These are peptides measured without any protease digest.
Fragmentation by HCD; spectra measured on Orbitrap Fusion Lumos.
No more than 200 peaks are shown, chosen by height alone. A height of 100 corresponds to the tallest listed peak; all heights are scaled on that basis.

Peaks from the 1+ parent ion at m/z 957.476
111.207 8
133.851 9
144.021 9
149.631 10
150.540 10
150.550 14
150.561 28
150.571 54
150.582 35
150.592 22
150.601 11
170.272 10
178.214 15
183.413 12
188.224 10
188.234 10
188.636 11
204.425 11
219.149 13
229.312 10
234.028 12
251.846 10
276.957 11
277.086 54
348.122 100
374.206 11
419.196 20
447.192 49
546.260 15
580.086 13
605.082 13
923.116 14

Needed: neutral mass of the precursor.
The neutral mass is 956.469 Da, from (m/z − 1.00728) × 1.

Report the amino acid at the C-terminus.
It is phenylalanine (F).

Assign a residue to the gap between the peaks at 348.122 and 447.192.
Gap of 99.070 observed, consistent with residue mass 99.068 for valine (V).

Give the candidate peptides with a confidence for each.
M(ox)EAVVFVF (very high, 99%)

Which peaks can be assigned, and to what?
- b2, 277.09
- b3, 348.12
- a4, 419.20
- b4, 447.19
- b5, 546.26

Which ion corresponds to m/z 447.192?
The peak at m/z 447.192 is the ion b4, which here means the first 4 residues (MEAV), charge 1+.

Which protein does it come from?
Protein cornichon homolog 4 (CNIH4, Q9P003), residues 1 to 8.

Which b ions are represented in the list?
b2, b3, b4 and b5.